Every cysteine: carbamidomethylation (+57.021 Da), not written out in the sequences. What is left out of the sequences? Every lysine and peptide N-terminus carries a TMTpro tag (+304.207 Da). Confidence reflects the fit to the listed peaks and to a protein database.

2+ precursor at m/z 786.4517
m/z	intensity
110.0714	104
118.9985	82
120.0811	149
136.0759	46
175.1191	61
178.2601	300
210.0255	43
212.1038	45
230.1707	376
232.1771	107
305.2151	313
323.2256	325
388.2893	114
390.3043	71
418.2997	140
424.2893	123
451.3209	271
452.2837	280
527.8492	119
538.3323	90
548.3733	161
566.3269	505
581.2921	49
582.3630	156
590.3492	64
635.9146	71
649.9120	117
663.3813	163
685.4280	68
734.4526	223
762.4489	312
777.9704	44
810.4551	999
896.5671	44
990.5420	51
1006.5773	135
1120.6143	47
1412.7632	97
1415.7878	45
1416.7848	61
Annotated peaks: y4 (810.4551) | b2 (566.3269) | whole tag (305.2151) | b4 (762.4489) | b1 (452.2837) | y1 (451.3209) | a4 (734.4526) | b3 (663.3813) | y2 (582.3630) | imm. F (120.0811) | y6 (1006.5773) | a1 (424.2893) | a2 (538.3323) | b6 (990.5420) | y7 (1120.6143) | int. NP (212.1038)
Top candidate: FNPVPMMK
Confidence in the match: 99%
Other candidates: none found
Formula: C60[13C]14H120N12[15N]4O16S2
Mass error: +1.8 ppm
Explained intensity: 59%
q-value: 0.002
From protein: Hydroxyacyl-coenzyme A dehydrogenase, mitochondrial (Hadh, Q61425)
Residues: 172-179
Precursor neutral mass: 1570.889 Da
Termini: one end was not made by the enzyme
Residues the ladder does not order: P5-M6

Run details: This sample is of Mus musculus origin. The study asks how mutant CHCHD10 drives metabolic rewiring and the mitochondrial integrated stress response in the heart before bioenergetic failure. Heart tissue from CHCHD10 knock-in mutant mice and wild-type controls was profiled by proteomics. Protease: trypsin. MS2 spectra: HCD, acquired on Orbitrap Fusion Lumos.